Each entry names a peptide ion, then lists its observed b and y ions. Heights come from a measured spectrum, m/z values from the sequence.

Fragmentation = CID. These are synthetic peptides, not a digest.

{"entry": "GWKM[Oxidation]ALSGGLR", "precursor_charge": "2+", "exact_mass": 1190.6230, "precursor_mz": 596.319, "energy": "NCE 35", "mz": [175.119,244.108,245.143,288.203,337.203,345.224,352.183,372.203,395.699,402.246,410.721,424.210,474.768,489.278,519.238,567.808,590.276,602.362,673.399,703.360,790.392,820.435,847.413,904.435,948.530,1017.519], "intensity": [2,8,2,2,1,4,1,14,1,20,1,2,88,47,14,33,8,24,61,21,7,100,3,2,12,5], "ion": ["y1","b2","y5++","y2","y7++","y3","b6++","b3","b7++","y4","y8++","b8++","y9++","y5","b4","y10++","b5","y6","y7","b6","b7","y8","b8","b9","y9","b10"]}

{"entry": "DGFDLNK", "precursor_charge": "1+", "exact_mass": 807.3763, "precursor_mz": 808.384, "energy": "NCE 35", "mz": [261.156,320.124,374.240,435.151,489.267,548.235,636.335,662.278,693.357], "intensity": [9,3,15,10,7,13,6,14,100], "ion": ["y2","b3","y3","b4","y4","b5","y5","b6","y6"]}

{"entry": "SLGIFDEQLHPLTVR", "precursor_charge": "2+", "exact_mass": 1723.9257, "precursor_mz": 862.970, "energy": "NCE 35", "mz": [258.145,274.187,371.229,375.235,418.261,482.290,488.319,518.297,585.372,604.325,619.314,633.324,677.859,722.431,726.380,734.401,762.367,762.912,775.914,819.454,835.515,890.425,963.573,1003.509,1092.616,1140.568,1207.643,1237.621,1350.705,1354.711,1451.753,1467.795,1524.817,1550.821], "intensity": [2,2,2,5,1,1,2,1,100,2,1,4,17,53,2,6,1,27,1,1,15,4,11,9,16,60,15,1,6,15,2,1,1,5], "ion": ["b3","y2","b4","y3","y7++","y8++","y4","b5","y5","y10++","b11++","b6","y11++","y6","b13++","y12++","b7","y13++","b14++","y14++","y7","b8","y8","b9","y9","b10","y10","b11","b12","y11","b13","y12","y13","b14"]}

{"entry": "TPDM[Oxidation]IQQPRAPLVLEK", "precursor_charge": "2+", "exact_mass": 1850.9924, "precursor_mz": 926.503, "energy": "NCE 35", "mz": [276.155,314.135,389.239,461.170,463.295,488.308,542.266,574.254,575.851,601.392,626.311,682.853,696.422,698.445,702.313,732.387,769.940,788.929,827.453,830.371,853.451,875.980,1022.636,1083.525,1150.694,1154.562,1251.615,1278.753,1364.699,1391.837,1463.767,1538.872,1576.852,1653.899,1705.894,1750.952], "intensity": [1,1,13,3,1,7,1,5,4,5,1,8,4,17,9,20,59,17,100,24,44,8,68,7,17,15,1,13,6,3,18,1,12,1,4,1], "ion": ["y2","b3","y3","b4","y8++","y4","b9++","b5","y10++","y5","b11++","b12++","y12++","y6","b6","b13++","y13++","b14++","y14++","b7","b15++","y15++","y9","b9","y10","b10","b11","y11","b12","y12","b13","y13","b14","y14","b15","y15"]}

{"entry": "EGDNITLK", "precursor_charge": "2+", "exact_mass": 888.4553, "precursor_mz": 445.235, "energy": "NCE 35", "mz": [147.113,187.071,260.197,294.689,302.098,352.203,361.245,380.714,416.141,474.329,529.225,588.372,630.273,703.398,743.357,760.420], "intensity": [14,6,18,5,5,7,58,100,2,20,3,61,3,16,5,21], "ion": ["y1","b2","y2","y5++","b3","y6++","y3","y7++","b4","y4","b5","y5","b6","y6","b7","y7"]}

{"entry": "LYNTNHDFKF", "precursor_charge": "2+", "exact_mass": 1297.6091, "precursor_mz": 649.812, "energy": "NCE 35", "mz": [277.155,294.181,347.171,372.177,391.198,404.193,429.691,441.250,454.717,492.245,503.225,511.738,556.277,567.272,593.270,606.288,693.336,743.347,807.378,858.374,908.426,1005.442,1022.469,1133.537,1185.532], "intensity": [25,18,1,2,8,2,6,48,2,7,20,58,11,86,22,7,12,20,10,100,15,72,35,5,1], "ion": ["b2","y2","y5++","b6++","b3","y6++","b7++","y3","y7++","b4","b8++","y8++","y4","b9++","y9++","b5","y5","b6","y6","b7","y7","b8","y8","b9","y9"]}

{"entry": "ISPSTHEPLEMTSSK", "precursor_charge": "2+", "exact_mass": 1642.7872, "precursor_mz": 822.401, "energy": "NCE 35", "mz": [234.145,298.176,321.177,385.208,398.199,422.225,425.209,486.256,511.247,546.272,553.265,579.777,611.792,623.315,630.300,662.316,673.816,682.308,722.343,749.348,752.357,765.859,795.392,849.410,892.444,962.494,1021.487,1091.537,1158.546,1222.577,1259.594,1323.625,1346.626,1410.657,1443.678,1497.689], "intensity": [1,1,2,1,1,2,1,1,1,1,4,2,1,3,4,1,2,2,100,2,10,20,12,1,24,1,10,4,8,2,3,1,2,1,2,1], "ion": ["y2","b3","y3","b4","y7++","y4","b8++","b5","y9++","b10++","y5","y10++","b11++","b6","y11++","b12++","y12++","y6","y13++","b14++","b7","y14++","y7","b8","y8","b9","y9","b10","y10","b11","y11","b12","y12","b13","y13","b14"]}

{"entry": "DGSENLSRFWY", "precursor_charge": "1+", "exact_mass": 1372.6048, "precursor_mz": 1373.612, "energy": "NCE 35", "mz": [503.173,515.229,616.257,671.330,703.289,758.362,859.390,871.446,985.489,1006.459,1114.532,1192.538,1201.564,1258.585], "intensity": [1,1,1,1,1,1,3,1,13,1,1,4,1,100], "ion": ["b5","y3","b6","y4","b7","y5","b8","y6","y7","b9","y8","b10","y9","y10"]}